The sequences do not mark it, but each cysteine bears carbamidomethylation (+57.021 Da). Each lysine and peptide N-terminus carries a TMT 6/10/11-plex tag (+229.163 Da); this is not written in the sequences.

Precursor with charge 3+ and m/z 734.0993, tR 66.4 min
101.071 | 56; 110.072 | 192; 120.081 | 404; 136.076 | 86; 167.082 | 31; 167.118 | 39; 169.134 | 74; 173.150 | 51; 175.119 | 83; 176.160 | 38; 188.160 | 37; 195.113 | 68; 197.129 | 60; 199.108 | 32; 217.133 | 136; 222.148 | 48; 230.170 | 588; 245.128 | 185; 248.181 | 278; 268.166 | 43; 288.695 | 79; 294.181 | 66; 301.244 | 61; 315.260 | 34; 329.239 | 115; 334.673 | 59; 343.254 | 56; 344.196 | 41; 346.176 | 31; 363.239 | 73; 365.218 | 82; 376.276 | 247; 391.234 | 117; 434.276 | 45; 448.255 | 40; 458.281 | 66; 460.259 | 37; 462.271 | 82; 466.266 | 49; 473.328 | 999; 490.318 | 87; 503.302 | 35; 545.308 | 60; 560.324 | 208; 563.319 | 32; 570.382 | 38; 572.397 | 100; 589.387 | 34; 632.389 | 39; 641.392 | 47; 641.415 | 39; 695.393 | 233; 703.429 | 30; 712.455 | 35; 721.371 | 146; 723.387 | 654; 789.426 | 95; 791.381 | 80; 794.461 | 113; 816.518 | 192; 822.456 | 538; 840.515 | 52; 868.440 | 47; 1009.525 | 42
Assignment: VSSGYVPPPVATPFVPK, 99%
Elemental formula: C100[13C]8H168N20[15N]2O26
Calculated monoisotopic mass: 2199.2709 Da
Precursor error: +2.3 ppm
Protein match: Zyxin (Zyx, Q62523)
Residues: 169-185
Neutral mass: 2199.276 Da
Residues the ladder does not order: P8-T12, P13-F14
Peaks accounted for: {"y(1)": 376.276, "y(2)": 473.328, "y(3)": 572.397, "y(5)": 816.518, "y(10)²⁺": 641.392, "b(1)": 329.239, "b(3)": 503.302, "b(4)": 560.324, "b(5)": 723.387, "b(6)": 822.456, "y(10)-H2O²⁺": 632.389, "a(1)": 301.244, "a(5)": 695.393, "a(6)": 794.461, "PP-CO internal": 167.118, "VP-CO internal": 169.134, "PP internal": 195.113, "VP internal": 197.129, "TP internal": 199.108, "PF-CO internal": 217.133, "PF internal": 245.128, "PVA internal": 268.166, "VPP internal": 294.181, "PFV internal": 344.196, "TPF internal": 346.176, "PPVA internal": 365.218, "VPPP internal": 391.234, "PPPVA internal": 462.271, "PPVAT internal": 466.266, "PPPVAT internal": 563.319, "imm F": 120.081, "imm Y": 136.076, "cleaved tag": 230.170}

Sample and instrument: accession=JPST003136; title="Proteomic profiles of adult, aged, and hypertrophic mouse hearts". The sample is from Mus musculus. Sample conditions: strain: C57BL/6J; material: heart left ventricle. For digestion, trypsin was used. Precursors were fragmented using HCD; instrument: Q Exactive.